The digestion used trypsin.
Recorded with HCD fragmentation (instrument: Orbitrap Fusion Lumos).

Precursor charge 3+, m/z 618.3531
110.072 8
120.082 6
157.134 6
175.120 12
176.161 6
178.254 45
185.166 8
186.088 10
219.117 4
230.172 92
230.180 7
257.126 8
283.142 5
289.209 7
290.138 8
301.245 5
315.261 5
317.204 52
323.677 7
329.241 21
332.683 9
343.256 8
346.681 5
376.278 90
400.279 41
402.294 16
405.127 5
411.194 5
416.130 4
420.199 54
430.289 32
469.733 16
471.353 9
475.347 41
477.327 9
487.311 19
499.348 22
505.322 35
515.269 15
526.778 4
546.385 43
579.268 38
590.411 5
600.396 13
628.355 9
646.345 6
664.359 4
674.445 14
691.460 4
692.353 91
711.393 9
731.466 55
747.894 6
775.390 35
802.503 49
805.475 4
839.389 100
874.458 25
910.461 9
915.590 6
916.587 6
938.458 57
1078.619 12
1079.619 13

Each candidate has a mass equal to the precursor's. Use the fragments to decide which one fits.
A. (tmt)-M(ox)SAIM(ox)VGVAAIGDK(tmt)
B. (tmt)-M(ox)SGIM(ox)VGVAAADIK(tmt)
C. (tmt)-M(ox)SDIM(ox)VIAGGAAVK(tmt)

C, sequence (tmt)-M(ox)SDIM(ox)VIAGGAAVK(tmt).

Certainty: confident
Matched peaks: 376.278 is y1 | 475.347 is y2 | 546.385 is y3 | 674.445 is y5 | 731.466 is y6 | 802.503 is y7 | 915.590 is y8 | 579.268 is b3 | 692.353 is b4 | 839.389 is b5 | 938.458 is b6 | 600.396 is y4-NH3 | 515.269 is b3-CH4SO | 628.355 is b4-CH4SO | 775.390 is b5-CH4SO | 874.458 is b6-CH4SO | 664.359 is a4 | 910.461 is a6 | 186.088 is AGG internal | 257.126 is AGGA internal | 230.172 is intact tag | 916.587 is y8 iso1